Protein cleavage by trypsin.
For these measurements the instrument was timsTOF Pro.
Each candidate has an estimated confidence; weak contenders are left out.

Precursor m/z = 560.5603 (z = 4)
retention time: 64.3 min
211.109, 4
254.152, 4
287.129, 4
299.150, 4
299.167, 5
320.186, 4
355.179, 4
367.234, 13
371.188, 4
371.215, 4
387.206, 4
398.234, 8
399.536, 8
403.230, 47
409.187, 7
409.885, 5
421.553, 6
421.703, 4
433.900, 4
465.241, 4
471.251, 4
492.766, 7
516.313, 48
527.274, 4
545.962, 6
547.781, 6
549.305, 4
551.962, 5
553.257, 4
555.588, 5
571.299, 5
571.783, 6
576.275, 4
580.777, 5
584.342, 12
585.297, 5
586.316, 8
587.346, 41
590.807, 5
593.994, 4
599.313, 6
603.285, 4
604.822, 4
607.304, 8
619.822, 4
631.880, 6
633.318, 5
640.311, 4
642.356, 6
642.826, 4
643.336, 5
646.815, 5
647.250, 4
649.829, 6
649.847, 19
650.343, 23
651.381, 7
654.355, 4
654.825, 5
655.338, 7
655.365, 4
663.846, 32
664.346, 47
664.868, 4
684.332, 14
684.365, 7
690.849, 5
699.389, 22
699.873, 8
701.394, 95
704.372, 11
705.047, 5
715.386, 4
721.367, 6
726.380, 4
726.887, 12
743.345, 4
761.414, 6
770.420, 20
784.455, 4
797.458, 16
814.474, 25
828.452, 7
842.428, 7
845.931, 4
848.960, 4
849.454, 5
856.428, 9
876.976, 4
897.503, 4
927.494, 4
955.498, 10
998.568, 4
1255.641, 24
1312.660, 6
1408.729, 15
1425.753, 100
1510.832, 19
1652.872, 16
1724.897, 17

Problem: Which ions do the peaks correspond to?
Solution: 403.230 y(3)+ | 516.313 y(4)+ | 587.346 y(5)+ | 701.394 y(6)+ | 814.474 y(7)+ | 828.452 y(15)++ | 471.251 b(4)+ | 584.342 b(5)+ | 571.299 b(10)++ | 1255.641 b(11)+ | 663.846 b(12)++ | 1425.753 b(13)+ | 1652.872 b(15)+ | 287.129 y(2)-NH3+ | 684.365 y(6)-NH3+ | 797.458 y(7)-NH3+ | 211.109 b(2)-NH3+ | 654.355 b(6)-NH3+ | 527.274 b(9)-NH3++ | 619.822 b(11)-NH3++ | 654.825 b(12)-H2O++ | 655.338 b(12)-NH3++ | 1408.729 b(13)-NH3+ | 704.372 b(13)-H2O++ | 761.414 b(14)-NH3++ | 664.346 b(12)++ 13C

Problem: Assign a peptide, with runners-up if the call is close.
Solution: INDKLSQDRANAVLNALVER
Est. probability: 99%
Lower-ranked matches: n/a

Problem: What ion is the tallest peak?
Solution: What appears at m/z 1425.753 is b(13)+, namely the first 13 residues (INDKLSQDRANAV), charge 1+.